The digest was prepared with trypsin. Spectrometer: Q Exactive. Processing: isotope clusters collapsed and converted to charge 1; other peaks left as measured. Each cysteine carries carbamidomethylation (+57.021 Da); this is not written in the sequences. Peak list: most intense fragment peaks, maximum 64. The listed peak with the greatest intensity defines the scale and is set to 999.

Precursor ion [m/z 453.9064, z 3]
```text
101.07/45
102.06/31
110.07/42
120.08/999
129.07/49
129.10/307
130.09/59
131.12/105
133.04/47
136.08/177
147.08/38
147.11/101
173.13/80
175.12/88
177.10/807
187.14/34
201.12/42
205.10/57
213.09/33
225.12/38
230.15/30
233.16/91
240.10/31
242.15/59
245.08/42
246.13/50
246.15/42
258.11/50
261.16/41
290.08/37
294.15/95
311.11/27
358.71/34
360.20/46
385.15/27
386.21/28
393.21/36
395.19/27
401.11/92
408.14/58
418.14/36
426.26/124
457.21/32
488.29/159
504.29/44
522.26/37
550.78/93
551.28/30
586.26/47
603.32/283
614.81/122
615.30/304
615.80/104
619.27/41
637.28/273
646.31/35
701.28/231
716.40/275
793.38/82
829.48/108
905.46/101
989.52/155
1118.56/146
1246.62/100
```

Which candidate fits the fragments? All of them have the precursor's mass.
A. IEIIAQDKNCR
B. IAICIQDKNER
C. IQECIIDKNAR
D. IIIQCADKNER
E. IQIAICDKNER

Answer: C

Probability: 99%
Peak identities: [(175.12, "y1"), (246.15, "y2"), (360.20, "y3"), (488.29, "y4"), (603.32, "y5"), (716.40, "y6"), (358.71, "y6++"), (829.48, "y7"), (989.52, "y8"), (1118.56, "y9"), (1246.62, "y10"), (242.15, "b2"), (550.78, "y9-H2O++"), (614.81, "y10-H2O++"), (615.30, "y10-NH3++"), (225.12, "b2-NH3"), (418.14, "QEC internal"), (101.07, "Q immonium"), (102.06, "E immonium"), (133.04, "C(cam) immonium")]